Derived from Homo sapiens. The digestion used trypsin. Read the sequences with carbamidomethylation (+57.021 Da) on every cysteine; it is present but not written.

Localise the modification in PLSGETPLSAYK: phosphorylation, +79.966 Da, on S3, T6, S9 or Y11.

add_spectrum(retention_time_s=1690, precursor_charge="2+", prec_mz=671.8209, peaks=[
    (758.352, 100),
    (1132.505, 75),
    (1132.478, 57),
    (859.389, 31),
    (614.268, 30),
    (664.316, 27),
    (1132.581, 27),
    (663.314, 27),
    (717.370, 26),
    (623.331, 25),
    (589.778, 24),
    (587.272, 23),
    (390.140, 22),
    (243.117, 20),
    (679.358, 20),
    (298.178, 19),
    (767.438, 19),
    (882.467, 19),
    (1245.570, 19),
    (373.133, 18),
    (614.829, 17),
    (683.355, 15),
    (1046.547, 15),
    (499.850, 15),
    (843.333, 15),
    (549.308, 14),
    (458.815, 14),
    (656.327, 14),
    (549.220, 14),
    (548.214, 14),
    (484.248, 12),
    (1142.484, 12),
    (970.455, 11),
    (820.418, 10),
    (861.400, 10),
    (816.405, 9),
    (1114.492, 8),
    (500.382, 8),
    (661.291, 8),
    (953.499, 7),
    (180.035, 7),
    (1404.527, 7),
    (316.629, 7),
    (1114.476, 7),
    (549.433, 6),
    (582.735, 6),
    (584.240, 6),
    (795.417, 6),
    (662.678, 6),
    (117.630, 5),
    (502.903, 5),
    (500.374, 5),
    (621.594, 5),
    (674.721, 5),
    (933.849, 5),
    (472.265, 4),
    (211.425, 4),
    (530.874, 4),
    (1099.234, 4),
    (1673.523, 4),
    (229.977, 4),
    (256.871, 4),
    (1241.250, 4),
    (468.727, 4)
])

The modified site is Y11, giving PLSGETPLSAY[+79.9663]K. The assignment to Y11 agrees with y2+ at 390.140, b9+ at 882.467 and b10+ at 953.499, while the assignment to S9 does not. Supporting ion data: y2+ at 390.140, y6+ at 758.352 and b9+ at 882.467. Fit: Y11, not T6. What is seen for y2+ at 390.140, y6+ at 758.352 and y7+ at 859.389 fits Y11 and does not fit S3.

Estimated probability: 99%
Ion assignments:
- 298.18: b3+
- 390.14: y2+
- 484.25: b5+
- 548.21: y4+
- 661.29: y5+
- 663.31: prec-NH3++
- 758.35: y6+
- 767.44: a8+
- 795.42: b8+
- 859.39: y7+
- 882.47: b9+
- 953.50: b10+
- 1114.48: y10-H2O+
- 1132.51: y10+
- 1245.57: y11+